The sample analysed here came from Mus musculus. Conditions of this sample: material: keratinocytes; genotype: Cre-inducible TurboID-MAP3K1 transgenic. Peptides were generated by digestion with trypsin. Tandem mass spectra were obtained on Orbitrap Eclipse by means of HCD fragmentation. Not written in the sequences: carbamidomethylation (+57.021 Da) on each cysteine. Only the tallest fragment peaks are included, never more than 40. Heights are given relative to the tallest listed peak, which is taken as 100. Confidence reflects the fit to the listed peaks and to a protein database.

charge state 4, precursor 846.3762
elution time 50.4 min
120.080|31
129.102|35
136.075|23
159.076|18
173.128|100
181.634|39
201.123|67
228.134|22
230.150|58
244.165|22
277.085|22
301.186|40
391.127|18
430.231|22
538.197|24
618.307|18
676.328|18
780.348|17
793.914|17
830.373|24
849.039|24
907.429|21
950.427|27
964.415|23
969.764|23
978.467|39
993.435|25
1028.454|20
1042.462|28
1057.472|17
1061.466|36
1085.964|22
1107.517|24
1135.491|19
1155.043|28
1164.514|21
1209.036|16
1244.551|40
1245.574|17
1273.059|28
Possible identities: unidentified